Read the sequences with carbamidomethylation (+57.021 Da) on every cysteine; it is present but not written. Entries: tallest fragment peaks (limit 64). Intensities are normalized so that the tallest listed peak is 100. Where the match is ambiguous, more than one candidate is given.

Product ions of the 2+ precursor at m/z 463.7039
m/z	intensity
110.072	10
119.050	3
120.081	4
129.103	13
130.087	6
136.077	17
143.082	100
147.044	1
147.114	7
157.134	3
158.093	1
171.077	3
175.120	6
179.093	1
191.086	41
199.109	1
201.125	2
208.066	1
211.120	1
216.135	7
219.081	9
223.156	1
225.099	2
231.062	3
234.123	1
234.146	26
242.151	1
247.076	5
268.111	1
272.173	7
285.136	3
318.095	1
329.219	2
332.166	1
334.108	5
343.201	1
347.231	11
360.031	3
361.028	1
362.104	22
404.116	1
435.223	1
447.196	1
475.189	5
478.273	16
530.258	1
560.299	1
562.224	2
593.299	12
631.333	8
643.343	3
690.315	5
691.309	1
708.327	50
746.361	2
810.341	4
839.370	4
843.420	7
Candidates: {"SMDDMLSK": "confident, 99%"}
Calculated monoisotopic mass: 925.3885 Da
Mass error: +5.1 ppm
Cleavages seen: 7 of 7
Precursor neutral mass: 925.393 Da
Explained peaks: 147.114: y1, 234.146: y2, 347.231: y3, 478.273: y4, 593.299: y5, 708.327: y6, 839.370: y7, 219.081: b2, 334.108: b3, 129.103: y1-H2O, 130.087: y1-NH3, 216.135: y2-H2O, 329.219: y3-H2O, 690.315: y6-H2O, 191.086: a2, 201.125: int LS, 231.062: int DD, 247.076: int MD, 332.166: int MLS, 362.104: int MDD, 447.196: int DMLS, 475.189: int DDML

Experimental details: Sample source (organism): Homo sapiens. MS/MS fragmentation: HCD.